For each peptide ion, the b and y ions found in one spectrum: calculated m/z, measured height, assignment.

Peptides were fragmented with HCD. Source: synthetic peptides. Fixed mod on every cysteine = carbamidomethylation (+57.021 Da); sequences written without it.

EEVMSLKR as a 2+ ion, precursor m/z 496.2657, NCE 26
175.119;0.185 y1+, 259.092;0.556 b2+, 303.214;0.111 y2+, 317.689;0.185 y5++, 358.161;0.185 b3+,
367.223;0.481 y6++, 416.298;0.185 y3+, 431.744;0.185 y7++, 503.330;0.815 y4+, 634.370;1.000 y5+,
733.439;0.778 y6+

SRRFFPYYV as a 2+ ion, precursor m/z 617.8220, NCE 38
118.086;0.200 y1+, 244.140;0.080 b2+, 274.159;0.160 b4++, 281.150;1.000 y2+, 347.693;0.320 b5++,
396.219;0.880 b6++, 400.242;0.200 b3+, 477.751;0.920 b7++, 541.266;0.160 y4+, 547.310;0.080 b4+,
559.283;0.200 b8++, 694.378;0.160 b5+, 791.431;0.200 b6+, 954.494;0.280 b7+, 991.504;0.200 y7+

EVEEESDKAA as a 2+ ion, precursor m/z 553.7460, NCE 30
161.092;0.250 y2+, 229.118;0.540 b2+, 289.187;0.280 y3+, 310.648;0.020 y6++, 358.161;0.130 b3+,
375.169;0.020 y7++, 404.214;0.240 y4+, 439.691;0.070 y8++, 473.704;0.020 b8++, 487.203;0.050 b4+,
491.246;0.810 y5+, 616.246;0.030 b5+, 620.289;0.620 y6+, 749.331;0.620 y7+, 878.374;1.000 y8+,
946.400;0.020 b8+, 977.442;0.040 y9+, 1017.437;0.030 b9+